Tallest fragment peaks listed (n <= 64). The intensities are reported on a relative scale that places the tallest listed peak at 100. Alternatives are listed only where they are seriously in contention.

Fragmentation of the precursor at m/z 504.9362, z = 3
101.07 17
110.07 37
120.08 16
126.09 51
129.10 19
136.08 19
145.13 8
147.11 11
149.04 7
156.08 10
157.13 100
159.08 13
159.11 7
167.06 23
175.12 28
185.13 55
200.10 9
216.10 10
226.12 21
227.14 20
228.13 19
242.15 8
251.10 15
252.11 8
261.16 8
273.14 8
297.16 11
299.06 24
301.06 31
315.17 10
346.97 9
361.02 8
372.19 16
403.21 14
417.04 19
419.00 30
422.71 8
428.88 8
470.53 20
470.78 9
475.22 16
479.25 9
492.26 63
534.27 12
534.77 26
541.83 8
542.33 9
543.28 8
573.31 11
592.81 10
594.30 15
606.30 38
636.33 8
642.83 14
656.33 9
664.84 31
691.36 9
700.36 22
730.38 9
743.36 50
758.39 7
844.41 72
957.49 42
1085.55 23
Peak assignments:
- y1, 175.12
- y4, 492.26
- y5, 606.30
- y6, 743.36
- y6(2+), 372.19
- y7, 844.41
- y7(2+), 422.71
- y8, 957.49
- y8(2+), 479.25
- y9, 1085.55
- y9(2+), 543.28
- y10(2+), 592.81
- y11(2+), 636.33
- y12(2+), 664.84
- y13(2+), 700.36
- b2, 185.13
- b3, 242.15
- y9-H2O(2+), 534.27
- y9-NH3(2+), 534.77
- y12-NH3(2+), 656.33
- a2, 157.13
- int(AGS), 216.10
- int(VQ), 228.13
- int(HN), 252.11
- int(SVQ-H2O), 297.16
- int(SVQ), 315.17
- imm. Q, 101.07
- imm. H, 110.07
- imm. Y, 136.08
Match: LAGSVQLTHNPGYR
ID confidence: 99%
Close rivals: none
Calculated monoisotopic mass: 1511.7845 Da; Mass error: +1.5 ppm; Bonds covered: 11 of 13; Source protein: Diaminobutyrate-pyruvate aminotransferase (SCO6279, Q93S10); Taxon: Streptomyces coelicolor; Order not shown by the fragments: P11-Y13

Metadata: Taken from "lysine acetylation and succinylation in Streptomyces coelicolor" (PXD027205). Sampled organism(s): Streptomyces coelicolor. The sample: strain: M145; material: mycelium cells; medium: TSB with 50 mM glucose; time: log phase, 2 days. Digestion protease: trypsin. Tandem mass spectra were obtained on Q Exactive HF-X by means of HCD fragmentation.